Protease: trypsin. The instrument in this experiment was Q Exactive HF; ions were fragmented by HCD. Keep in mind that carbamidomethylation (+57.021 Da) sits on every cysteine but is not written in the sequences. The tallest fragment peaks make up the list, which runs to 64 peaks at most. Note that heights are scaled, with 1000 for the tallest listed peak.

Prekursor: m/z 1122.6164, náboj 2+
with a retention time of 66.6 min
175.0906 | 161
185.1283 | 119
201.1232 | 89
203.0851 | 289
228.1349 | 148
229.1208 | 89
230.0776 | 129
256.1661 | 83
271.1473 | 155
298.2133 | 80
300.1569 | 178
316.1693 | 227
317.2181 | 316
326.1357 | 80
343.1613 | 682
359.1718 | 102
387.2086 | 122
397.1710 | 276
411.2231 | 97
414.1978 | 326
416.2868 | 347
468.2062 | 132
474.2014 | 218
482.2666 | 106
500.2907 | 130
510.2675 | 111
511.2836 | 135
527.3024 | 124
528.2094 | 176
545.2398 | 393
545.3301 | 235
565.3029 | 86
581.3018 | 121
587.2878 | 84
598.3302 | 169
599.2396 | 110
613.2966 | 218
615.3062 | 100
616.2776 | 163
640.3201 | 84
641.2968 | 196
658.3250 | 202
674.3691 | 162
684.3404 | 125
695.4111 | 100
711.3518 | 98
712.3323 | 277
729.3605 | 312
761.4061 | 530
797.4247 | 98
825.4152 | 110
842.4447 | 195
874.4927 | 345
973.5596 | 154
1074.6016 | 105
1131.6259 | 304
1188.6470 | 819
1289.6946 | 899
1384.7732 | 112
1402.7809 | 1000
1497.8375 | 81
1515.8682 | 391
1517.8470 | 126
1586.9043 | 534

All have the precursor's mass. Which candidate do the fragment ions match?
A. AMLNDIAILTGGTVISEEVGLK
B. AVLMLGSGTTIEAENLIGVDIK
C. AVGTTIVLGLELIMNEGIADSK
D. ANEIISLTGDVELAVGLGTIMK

Answer: A
Looking at matched b and y ions, we get 20 for A, 0 for B, 1 for C and 2 for D.

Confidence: very high
Interpreted peaks:
- a2, 175.0906
- internal-IA, 185.1283
- internal-TV, 201.1232
- b2, 203.0851
- internal-LN, 228.1349
- internal-DI, 229.1208
- internal-ND, 230.0776
- internal-IAI, 298.2133
- internal-DIA, 300.1569
- b3, 316.1693
- y3, 317.2181
- internal-LND, 343.1613
- internal-NDIA, 414.1978
- y4, 416.2868
- internal-MLND, 474.2014
- b5-NH3, 528.2094
- b5, 545.2398
- y5, 545.3301
- b6-NH3, 641.2968
- b6, 658.3250
- y6, 674.3691
- b7-H2O, 711.3518
- b7-NH3, 712.3323
- b7, 729.3605
- y7, 761.4061
- b8-NH3, 825.4152
- b8, 842.4447
- y8, 874.4927
- y9, 973.5596
- y10, 1074.6016
- y11, 1131.6259
- y12, 1188.6470
- y13, 1289.6946
- y14-H2O, 1384.7732
- y14, 1402.7809
- y15, 1515.8682
- y16, 1586.9043